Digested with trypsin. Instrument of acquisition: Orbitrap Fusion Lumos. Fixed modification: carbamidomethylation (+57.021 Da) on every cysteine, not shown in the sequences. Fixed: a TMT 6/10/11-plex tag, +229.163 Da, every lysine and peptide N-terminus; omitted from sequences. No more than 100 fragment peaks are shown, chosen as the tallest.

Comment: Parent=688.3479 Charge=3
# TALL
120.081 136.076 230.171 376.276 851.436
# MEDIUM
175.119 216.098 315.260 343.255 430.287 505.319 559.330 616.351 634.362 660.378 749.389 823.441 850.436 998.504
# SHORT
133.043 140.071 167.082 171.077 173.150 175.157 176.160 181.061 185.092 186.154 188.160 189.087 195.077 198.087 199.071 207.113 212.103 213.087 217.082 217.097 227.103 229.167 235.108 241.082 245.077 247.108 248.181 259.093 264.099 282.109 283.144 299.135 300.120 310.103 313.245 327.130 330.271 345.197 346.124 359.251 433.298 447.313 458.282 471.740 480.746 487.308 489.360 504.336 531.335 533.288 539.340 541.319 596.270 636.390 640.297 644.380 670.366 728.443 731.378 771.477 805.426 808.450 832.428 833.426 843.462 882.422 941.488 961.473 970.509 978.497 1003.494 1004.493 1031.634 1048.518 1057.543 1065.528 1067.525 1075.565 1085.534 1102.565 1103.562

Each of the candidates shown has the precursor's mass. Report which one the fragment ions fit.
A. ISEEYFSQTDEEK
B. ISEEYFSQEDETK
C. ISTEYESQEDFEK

It is A, ISEEYFSQTDEEK.

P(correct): 99%
Interpreted peaks: 120.081 immonium F, 136.076 immonium Y, 189.087 internal SE-CO, 198.087 internal SQ-H2O, 199.071 internal SE-H2O, 207.113 internal FS-CO, 216.098 internal SQ, 217.082 internal SE, 217.097 internal FS-H2O, 230.171 whole tag, 235.108 internal FS, 241.082 internal EE-H2O, 245.077 internal DE, 259.093 internal EE, 315.260 a1, 343.255 b1, 346.124 internal SEE, 359.251 y1-NH3, 376.276 y1, 430.287 b2, 480.746 y6-H2O++, 487.308 y2-H2O, 505.319 y2, 531.335 a3, 541.319 b3-H2O, 559.330 b3, 616.351 y3-H2O, 634.362 y3, 670.366 b4-H2O, 731.378 y4-H2O, 749.389 y4, 823.441 a5, 832.428 y5-H2O, 833.426 b5-H2O, 850.436 y5, 851.436 b5, 961.473 y6-NH3, 970.509 a6, 978.497 y6, 998.504 b6, 1057.543 a7, 1065.528 y7, 1067.525 b7-H2O, 1085.534 b7